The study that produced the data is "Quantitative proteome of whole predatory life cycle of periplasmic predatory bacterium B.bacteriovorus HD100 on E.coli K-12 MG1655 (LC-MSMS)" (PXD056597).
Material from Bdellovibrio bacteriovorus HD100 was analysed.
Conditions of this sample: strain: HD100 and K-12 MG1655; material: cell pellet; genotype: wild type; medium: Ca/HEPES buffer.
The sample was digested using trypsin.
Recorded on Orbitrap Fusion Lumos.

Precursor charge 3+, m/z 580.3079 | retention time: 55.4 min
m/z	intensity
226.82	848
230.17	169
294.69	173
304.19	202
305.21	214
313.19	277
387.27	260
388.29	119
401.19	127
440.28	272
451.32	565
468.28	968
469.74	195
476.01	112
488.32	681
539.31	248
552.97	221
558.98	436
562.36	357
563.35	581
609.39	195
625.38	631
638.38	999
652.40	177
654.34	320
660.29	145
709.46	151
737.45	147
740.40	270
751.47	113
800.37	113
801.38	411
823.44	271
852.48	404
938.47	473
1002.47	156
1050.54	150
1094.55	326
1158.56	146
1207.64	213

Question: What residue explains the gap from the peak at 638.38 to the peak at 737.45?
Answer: That is a gap of 99.07, so it matches valine (V) (residue mass 99.07).

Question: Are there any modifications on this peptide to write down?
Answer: Affirmative: a TMTpro tag on the N-terminus and oxidation on M6.

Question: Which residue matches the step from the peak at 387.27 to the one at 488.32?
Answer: The spacing of 101.05 matches threonine (T), whose residue mass is 101.05.

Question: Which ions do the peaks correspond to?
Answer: 638.38 b3+; 468.28 b1+; 488.32 y4+; 625.38 y5+; 563.35 b2-H2O+; 938.47 y8-CH4SO+; 558.98 p-CH4SO+++; 852.48 b5+; 1094.55 y10-CH4SO+; 313.19 y5++; 440.28 a1+; 823.44 y7-CH4SO+; 740.40 y6+; 387.27 y3+; 305.21 cleaved tag; 1207.64 y11-CH4SO+; 304.19 y5-H2O++; 1002.47 y8+; 709.46 a4+; 1050.54 b7-CH4SO+; 737.45 b4+; 1158.56 y10+

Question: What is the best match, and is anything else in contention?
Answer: [+304.2071]-YIGVDM[+15.9949]DHTLVR
Chance of being right: 99%
Runners-up: n/a

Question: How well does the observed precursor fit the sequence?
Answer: Against the calculated m/z of 580.3088, the error is -1.5 ppm.

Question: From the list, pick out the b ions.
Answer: b1, b3, b4 and b5.

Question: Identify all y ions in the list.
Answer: y3, y4, y5, y6, y8 and y10.